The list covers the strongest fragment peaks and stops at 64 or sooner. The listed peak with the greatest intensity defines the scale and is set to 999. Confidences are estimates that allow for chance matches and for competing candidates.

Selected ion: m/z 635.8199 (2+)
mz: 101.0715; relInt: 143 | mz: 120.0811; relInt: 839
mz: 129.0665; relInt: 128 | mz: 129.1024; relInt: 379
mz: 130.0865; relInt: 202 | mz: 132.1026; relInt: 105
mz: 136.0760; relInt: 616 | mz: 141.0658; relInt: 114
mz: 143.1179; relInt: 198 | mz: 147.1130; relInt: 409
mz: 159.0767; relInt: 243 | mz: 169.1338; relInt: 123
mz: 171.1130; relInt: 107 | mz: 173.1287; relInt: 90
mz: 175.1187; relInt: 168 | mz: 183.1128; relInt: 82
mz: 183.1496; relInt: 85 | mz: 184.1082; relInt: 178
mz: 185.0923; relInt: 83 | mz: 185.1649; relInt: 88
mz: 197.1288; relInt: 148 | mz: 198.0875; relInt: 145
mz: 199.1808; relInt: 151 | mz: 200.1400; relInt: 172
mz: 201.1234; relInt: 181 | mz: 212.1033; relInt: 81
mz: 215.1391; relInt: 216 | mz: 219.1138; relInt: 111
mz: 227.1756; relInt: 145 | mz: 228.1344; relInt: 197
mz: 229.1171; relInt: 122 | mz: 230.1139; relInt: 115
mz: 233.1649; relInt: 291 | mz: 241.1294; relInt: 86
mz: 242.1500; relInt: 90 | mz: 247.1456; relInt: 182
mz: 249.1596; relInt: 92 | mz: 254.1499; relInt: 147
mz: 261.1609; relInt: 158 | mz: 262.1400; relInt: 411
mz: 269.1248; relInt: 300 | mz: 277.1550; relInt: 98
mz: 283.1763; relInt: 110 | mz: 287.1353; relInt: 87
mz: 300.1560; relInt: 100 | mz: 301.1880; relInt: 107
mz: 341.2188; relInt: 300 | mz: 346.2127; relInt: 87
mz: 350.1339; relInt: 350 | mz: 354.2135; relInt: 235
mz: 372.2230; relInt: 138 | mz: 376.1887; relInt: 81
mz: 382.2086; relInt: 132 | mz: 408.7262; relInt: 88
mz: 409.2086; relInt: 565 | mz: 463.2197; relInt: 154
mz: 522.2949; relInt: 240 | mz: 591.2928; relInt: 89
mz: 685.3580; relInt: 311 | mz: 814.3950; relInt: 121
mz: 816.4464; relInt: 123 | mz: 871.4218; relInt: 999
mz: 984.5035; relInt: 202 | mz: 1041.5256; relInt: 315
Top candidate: AGTGLGEYLFDK - 0.99
Calculated mass: 1269.6241 Da; Error: +0.9 ppm; Intensity explained: 68%; Backbone bonds with an ion: 10 of 11; Measured neutral mass: 1269.625 Da; Order not shown by the fragments: A1-G2
Assignments: 101.0715: a2+ | 120.0811: immonium F | 129.0665: b2+ | 129.1024: y1-H2O+ | 130.0865: y1-NH3+ | 136.0760: immonium Y | 141.0658: int GT-H2O | 143.1179: int GL-CO | 147.1130: y1+ | 159.0767: int GT | 171.1130: int GL | 212.1033: b3-H2O+ | 228.1344: int GLG | 230.1139: b3+ | 233.1649: int LF-CO | 249.1596: int YL-CO | 261.1609: int LF | 262.1400: y2+ | 269.1248: b4-H2O+ | 277.1550: int YL | 287.1353: b4+ | 300.1560: int LGE | 350.1339: int GEY | 376.1887: int LFD | 382.2086: b5-H2O+ | 409.2086: y3+ | 463.2197: int LGEY | 522.2949: y4+ | 591.2928: y11-H2O++ | 685.3580: y5+ | 814.3950: y6+ | 871.4218: y7+ | 984.5035: y8+ | 1041.5256: y9+

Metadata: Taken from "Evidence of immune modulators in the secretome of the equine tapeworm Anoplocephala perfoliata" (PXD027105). Recorded for this sample: organism: Anoplocephala perfoliata; material: excretory-secretory products (culture supernatant of adult worms); medium: supplemented DMEM; time: 5 h in vitro maintenance. Proteolysis was carried out with trypsin. Source instrument: Q Exactive HF.